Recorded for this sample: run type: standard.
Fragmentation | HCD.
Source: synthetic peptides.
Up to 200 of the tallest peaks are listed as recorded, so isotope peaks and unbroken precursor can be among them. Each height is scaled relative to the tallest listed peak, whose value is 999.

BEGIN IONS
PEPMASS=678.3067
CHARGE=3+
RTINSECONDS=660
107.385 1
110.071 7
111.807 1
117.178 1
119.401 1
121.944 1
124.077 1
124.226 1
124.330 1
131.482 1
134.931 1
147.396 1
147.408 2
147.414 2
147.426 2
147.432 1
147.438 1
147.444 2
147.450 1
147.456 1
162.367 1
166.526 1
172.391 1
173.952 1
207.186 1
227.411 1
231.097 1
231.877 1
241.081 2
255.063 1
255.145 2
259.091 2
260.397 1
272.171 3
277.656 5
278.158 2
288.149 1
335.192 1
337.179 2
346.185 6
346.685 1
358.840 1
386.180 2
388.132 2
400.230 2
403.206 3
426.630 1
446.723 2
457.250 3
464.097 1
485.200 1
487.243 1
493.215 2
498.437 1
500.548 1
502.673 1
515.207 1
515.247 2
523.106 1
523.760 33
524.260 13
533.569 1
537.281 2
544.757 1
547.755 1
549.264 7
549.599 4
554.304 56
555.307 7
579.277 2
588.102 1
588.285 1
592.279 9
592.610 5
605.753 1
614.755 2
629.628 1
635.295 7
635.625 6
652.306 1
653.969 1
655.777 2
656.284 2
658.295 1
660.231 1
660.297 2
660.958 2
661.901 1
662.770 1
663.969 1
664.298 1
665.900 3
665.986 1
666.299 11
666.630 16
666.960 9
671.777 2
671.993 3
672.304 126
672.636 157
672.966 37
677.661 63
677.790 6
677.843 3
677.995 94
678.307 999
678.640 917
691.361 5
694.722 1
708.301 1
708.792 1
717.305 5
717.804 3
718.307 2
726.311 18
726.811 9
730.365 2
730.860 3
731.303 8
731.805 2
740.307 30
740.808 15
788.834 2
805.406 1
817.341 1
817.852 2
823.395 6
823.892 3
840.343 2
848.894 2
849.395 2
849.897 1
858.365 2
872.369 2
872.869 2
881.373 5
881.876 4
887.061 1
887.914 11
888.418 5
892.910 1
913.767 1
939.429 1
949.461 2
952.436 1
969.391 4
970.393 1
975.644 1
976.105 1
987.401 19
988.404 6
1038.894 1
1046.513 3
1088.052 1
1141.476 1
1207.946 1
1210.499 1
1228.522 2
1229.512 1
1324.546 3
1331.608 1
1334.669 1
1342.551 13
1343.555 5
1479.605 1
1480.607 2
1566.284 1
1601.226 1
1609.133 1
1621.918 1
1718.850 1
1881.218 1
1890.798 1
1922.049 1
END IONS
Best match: EEEGERQEPGSNHPGQPR - 99%
PTMs: none
Chemical formula: C81H125N29O33
Monoisotopic mass: 2031.8995 Da
Precursor error: -0.6 ppm
Explained intensity: 88%
Order not shown by the fragments: G4-E5, P17-R18
Assigned peaks: 272.171 (y2), 400.230 (y3), 457.250 (y4), 554.304 (y5), 277.656 (y5^2), 691.361 (y6), 346.185 (y6^2), 805.406 (y7), 403.206 (y7^2), 446.723 (y8^2), 949.461 (y9), 1046.513 (y10), 523.760 (y10^2), 588.285 (y11^2), 652.306 (y12^2), 730.365 (y13^2), 823.395 (y15^2), 549.264 (y15^3), 887.914 (y16^2), 592.279 (y16^3), 952.436 (y17^2), 635.295 (y17^3), 259.091 (b2), 388.132 (b3), 858.365 (b7), 987.401 (b8), 1141.476 (b10), 614.755 (b11^2), 1342.551 (b12), 671.777 (b12^2), 1479.605 (b13), 740.307 (b13^2), 788.834 (b14^2), 817.341 (b15^2), 881.373 (b16^2), 255.145 (y2-NH3), 537.281 (y5-NH3), 515.247 (y10-NH3^2), 579.277 (y11-H2O^2), 241.081 (b2-H2O), 840.343 (b7-H2O), 969.391 (b8-H2O), 485.200 (b8-H2O^2), 1210.499 (b11-H2O), 605.753 (b11-H2O^2), 1324.546 (b12-H2O), 662.770 (b12-H2O^2), 731.303 (b13-H2O^2), 872.369 (b16-H2O^2), 231.097 (a2), 672.304 (prec-H2O^3), 678.307 (prec^3), 493.215 (int(PGSNH)), 110.071 (immonium H), 278.158 (y5^2 isotope), 346.685 (y6^2 isotope), 524.260 (y10^2 isotope), 549.599 (y15^3 isotope), 555.307 (y5 isotope), 592.610 (y16^3 isotope), 635.625 (y17^3 isotope), 672.636 (prec-H2O^3 isotope), 672.966 (prec-H2O^3 2nd isotope), 678.640 (prec^3 isotope), 730.860 (y13^2 isotope), 731.805 (b13-H2O^2 isotope), 740.808 (b13^2 isotope), 823.892 (y15^2 isotope), 872.869 (b16-H2O^2 isotope), 881.876 (b16^2 isotope), 888.418 (y16^2 isotope), 970.393 (b8-H2O isotope), 988.404 (b8 isotope), 1343.555 (b12 isotope), 1480.607 (b13 isotope)